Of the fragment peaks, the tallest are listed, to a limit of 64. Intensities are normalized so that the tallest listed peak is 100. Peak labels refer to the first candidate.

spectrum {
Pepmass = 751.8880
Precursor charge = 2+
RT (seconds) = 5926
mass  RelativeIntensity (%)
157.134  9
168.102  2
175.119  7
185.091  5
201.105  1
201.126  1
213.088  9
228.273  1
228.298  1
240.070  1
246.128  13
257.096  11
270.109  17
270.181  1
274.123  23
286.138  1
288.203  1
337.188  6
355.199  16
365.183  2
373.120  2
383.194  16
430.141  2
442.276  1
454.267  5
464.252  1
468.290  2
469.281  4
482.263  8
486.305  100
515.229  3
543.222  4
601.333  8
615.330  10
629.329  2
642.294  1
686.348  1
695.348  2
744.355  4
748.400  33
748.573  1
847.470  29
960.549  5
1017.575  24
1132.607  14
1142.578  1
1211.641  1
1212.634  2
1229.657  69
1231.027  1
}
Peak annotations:
y1	175.119
int PD-28	185.091
int PD	213.088
a2	246.128
int PDG	270.109
int GLV	270.181
b2	274.123
int DGL	286.138
y2	288.203
int C[Carbamidomethyl]PD	373.120
int PDGL	383.194
int C[Carbamidomethyl]PDG	430.141
y4-18	468.290
y4-17	469.281
int PDGLV	482.263
y4	486.305
a5	515.229
b5	543.222
y5	601.333
y11^2	615.330
int PDGLVF	629.329
y12-18^2	686.348
y12^2	695.348
y6	748.400
y7	847.470
y8	960.549
y9	1017.575
y10	1132.607
y11-18	1211.641
y11-17	1212.634
y11	1229.657
Peptide candidates:
#1 LC[Carbamidomethyl]PDGLVFDPTIR | secure, 99%
Mods: carbamidomethylation on C2
Calculated monoisotopic mass: 1501.7599 Da
Precursor error: +1.0 ppm
From protein: Chitin-binding type-2 domain-containing protein (101739926, A0A8R2AIH9)
Taxon: Bombyx mori
Observed mass: 1501.761 Da
Residues whose order the peaks leave open: P10-T11

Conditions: The sample is from Bombyx mori. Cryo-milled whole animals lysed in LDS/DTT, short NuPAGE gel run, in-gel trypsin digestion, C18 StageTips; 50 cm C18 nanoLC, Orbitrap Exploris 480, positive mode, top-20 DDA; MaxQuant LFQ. The sample: material: whole animal; time: pupa, day 3 post-pupation; stage: pupa. The protease here was trypsin. Setup: Orbitrap Exploris 480, HCD.